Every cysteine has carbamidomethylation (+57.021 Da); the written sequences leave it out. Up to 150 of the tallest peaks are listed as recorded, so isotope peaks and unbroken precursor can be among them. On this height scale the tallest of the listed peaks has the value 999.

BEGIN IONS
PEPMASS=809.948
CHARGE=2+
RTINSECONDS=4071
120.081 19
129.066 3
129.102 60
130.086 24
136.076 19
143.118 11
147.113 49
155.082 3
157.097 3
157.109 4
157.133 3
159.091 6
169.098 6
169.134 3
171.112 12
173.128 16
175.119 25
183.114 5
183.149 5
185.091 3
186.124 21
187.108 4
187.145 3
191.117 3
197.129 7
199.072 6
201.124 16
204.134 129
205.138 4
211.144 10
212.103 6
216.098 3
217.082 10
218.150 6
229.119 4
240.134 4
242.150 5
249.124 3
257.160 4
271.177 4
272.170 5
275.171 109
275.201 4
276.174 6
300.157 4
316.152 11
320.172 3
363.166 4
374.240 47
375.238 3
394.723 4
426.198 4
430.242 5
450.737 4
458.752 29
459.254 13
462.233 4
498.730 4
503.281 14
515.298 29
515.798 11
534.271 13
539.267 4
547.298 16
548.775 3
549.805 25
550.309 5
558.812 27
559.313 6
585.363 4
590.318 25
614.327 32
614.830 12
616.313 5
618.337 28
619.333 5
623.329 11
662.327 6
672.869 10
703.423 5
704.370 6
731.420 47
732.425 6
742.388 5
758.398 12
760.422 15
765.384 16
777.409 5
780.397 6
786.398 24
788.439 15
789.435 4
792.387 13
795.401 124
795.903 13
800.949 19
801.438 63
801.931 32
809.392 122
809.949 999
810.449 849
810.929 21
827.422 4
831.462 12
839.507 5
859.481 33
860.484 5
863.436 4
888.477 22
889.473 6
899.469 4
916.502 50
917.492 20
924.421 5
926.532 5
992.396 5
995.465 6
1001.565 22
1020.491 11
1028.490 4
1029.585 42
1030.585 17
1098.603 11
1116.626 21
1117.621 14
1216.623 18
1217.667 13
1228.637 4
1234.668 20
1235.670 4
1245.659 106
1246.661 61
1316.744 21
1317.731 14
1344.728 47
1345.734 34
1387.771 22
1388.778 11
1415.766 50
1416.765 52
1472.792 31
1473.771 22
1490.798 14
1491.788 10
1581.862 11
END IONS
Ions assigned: y(1) +K (147.113) | y(2) +G (204.134) | y(3) +A (275.171) | y(4) +V (374.240) | y(5) +E (503.281) | y(6) +S (590.318) | y(8) +GL (760.422) | y(9) +A (831.462) | y(10) +G (888.477) | y(11) +L (1001.565) | b(2) +RY (320.172) | b(4) +NL (547.298) | b(5) +A (618.337) | b(6) +L (731.420) | b(7) +G (788.439) | b(8) +A (859.481) | b(8)^2+ (430.242) | b(9) +G (916.502) | b(9)^2+ (458.752) | b(10) +L (1029.585) | b(10)^2+ (515.298) | b(11) +S (1116.626) | b(11)^2+ (558.812) | b(12) +E (1245.659) | b(12)^2+ (623.329) | b(13) +V (1344.728) | b(13)^2+ (672.869) | b(14) +A (1415.766) | b(15) +G (1472.792) | y(1)-H2O (129.102) | y(1)-NH3 (130.086) | y(2)-H2O (186.124) | y(2)-NH3 (187.108) | y(3)-H2O (257.160) | b(9)-NH3 (899.469) | b(11)-H2O (1098.603) | b(11)-H2O^2+ (549.805) | b(12)-NH3 (1228.637) | b(12)-H2O^2+ (614.327) | a(6) (703.423) | a(12) (1217.667) | a(14) (1387.771) | p-H2O^2+ (800.949) | p-NH3^2+ (801.438) | p^2+ (809.949) | int GA (129.066) | int LG-CO (143.118) | int LG (171.112) | int LS-CO (173.128) | int LS-H2O (183.114) | int SE-H2O (199.072) | int LS (201.124) | int SE (217.082) | int EV (229.119) | int ALG (242.150) | int EVA (300.157) | int SEV (316.152) | int YNLA (462.233) | imm(Y) (136.076) | y(2) 13C (205.138) | y(3) 13C (276.174) | b(9)^2+ 13C (459.254) | b(10)^2+ 13C (515.798) | b(11)-H2O^2+ 13C (550.309) | b(11)^2+ 13C (559.313) | b(12)-H2O^2+ 13C (614.830) | b(6) 13C (732.425) | p^2+ 13C (810.449) | b(8) 13C (860.484) | y(10) 13C (889.473) | b(10) 13C (1030.585) | b(11) 13C (1117.621) | b(12) 13C (1246.661) | b(13) 13C (1345.734) | a(14) 13C (1388.778) | b(14) 13C (1416.765)
Top hit: RYNLALGAGLSEVAGK - 0.99
Calculated mass: 1617.8839 Da | Matched intensity: 82% | Bonds covered: 13 of 15 | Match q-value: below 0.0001 | Precursor neutral mass: 1617.881 Da | Residues the ladder does not order: R1-Y2, N3-L4

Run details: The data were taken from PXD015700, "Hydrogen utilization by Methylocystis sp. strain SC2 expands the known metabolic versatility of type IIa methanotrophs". The sample under study is from Methylocystis hydrogenophila. Enzyme: trypsin. The experiment used Q Exactive as its mass spectrometer.